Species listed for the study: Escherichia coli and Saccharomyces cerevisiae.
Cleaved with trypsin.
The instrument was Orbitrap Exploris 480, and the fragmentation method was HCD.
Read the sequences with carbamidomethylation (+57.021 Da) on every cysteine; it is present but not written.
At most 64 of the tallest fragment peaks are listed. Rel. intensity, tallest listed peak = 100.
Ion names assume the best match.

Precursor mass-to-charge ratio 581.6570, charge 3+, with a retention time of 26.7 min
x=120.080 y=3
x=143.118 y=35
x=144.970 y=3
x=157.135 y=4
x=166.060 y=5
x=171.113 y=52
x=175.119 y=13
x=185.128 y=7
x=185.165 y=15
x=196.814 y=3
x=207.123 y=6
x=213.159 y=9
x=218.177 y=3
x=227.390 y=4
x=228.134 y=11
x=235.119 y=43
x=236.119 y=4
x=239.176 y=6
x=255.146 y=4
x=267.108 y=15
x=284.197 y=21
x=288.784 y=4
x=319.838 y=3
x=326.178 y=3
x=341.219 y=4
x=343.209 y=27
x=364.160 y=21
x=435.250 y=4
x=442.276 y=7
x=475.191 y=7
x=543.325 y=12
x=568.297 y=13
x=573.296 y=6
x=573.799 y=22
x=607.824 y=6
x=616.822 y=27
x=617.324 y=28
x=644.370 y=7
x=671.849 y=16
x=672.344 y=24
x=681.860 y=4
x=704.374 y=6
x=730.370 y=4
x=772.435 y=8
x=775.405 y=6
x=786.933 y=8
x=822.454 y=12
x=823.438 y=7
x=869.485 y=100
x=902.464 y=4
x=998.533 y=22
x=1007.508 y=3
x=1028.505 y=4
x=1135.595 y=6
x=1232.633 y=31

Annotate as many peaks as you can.
175.119 -> y1 +R | 343.209 -> y3 +PA | 442.276 -> y4 +V | 543.325 -> y5 +T | 644.370 -> y6 +T | 772.435 -> y8 +GA | 869.485 -> y9 +P | 435.250 -> y9++ | 998.533 -> y10 +E | 1135.595 -> y11 +H | 568.297 -> y11++ | 1232.633 -> y12 +P | 616.822 -> y12++ | 786.933 -> y15++ +LVQ | 822.454 -> y16++ +A | 171.113 -> b2 +VA | 284.197 -> b3 +L | 326.178 -> y3-NH3 | 607.824 -> y12-H2O++ | 671.849 -> y13-H2O++ | 672.344 -> y13-NH3++ | 143.118 -> a2 | 157.135 -> internal AL-CO | 185.128 -> internal AL | 185.165 -> internal LV-CO | 207.123 -> internal PH-CO | 213.159 -> internal LV | 228.134 -> internal VQ | 235.119 -> internal PH | 267.108 -> internal HE | 341.219 -> internal LVQ | 364.160 -> internal PHE | 617.324 -> y12++ isotope

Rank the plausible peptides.
VALVQPHEPGATTVPAR
Match confidence: firm

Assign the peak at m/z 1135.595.
m/z 1135.595 is labelled y11, which refers to the last 11 residues (HEPGATTVPAR), charge 1+.

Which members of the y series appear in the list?
y1, y3, y4, y5, y6, y8, y9, y10, y11, y12, y15 and y16.